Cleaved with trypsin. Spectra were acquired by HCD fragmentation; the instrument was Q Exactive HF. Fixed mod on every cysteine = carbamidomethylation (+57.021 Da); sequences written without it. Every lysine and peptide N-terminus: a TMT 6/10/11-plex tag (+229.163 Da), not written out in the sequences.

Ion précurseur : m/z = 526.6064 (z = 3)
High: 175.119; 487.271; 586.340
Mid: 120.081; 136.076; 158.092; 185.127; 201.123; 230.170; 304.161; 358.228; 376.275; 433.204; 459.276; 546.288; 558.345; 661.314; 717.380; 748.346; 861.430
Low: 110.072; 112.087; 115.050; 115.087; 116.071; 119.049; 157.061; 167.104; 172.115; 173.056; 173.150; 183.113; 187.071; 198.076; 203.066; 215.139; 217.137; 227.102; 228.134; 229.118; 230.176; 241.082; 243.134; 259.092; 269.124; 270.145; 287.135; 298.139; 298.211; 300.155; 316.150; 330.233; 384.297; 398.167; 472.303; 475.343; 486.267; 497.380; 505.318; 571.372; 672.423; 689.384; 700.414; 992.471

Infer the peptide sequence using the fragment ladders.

The precursor's neutral mass is 1576.797 Da, given m/z 526.6064 and charge 3+.

y fragments, read from the C-terminus, starting with one water and one proton (19.018):
y1 175.119: +156.101 = R
y2 304.161: +129.042 = E
y3 433.204: +129.043 = E
y4 546.288: +113.084 = L/I
y5 661.314: +115.026 = D
y6 748.346: +87.032 = S
y7 861.430: +113.084 = L/I
y8 992.471: +131.041 = M
Remainder from the last y ion to MH+: 585.33 = unidentified residues

The b-ion series, read from the N-terminus, with a start of 1.007 (one proton):
b1 358.228: +357.221 = Q with the terminal +229.16
b2 487.271: +129.043 = E
b3 586.340: +99.069 = V
b4 717.380: +131.040 = M

The peptide that matches is QEVMISDLEER, with a calculated mass of 1576.797 Da. Caveat: nothing in these steps tells L from I.

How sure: 99%
Identified fragments:
- immonium R-17, 112.087
- y1-17, 158.092
- y1, 175.119
- internal-IS-18, 183.113
- internal-IS, 201.123
- internal-SD, 203.066
- internal-LE-28, 215.139
- internal-EV, 229.118
- tag ion, 230.170
- internal-EE-18, 241.082
- internal-LE, 243.134
- internal-EE, 259.092
- y2-17, 287.135
- internal-ISD-18, 298.139
- y2, 304.161
- internal-ISD, 316.150
- a1, 330.233
- b1, 358.228
- y3, 433.204
- a2, 459.276
- b2, 487.271
- y4, 546.288
- a3, 558.345
- b3, 586.340
- y5, 661.314
- a4, 689.384
- b4, 717.380
- y6, 748.346
- y7, 861.430
- y8, 992.471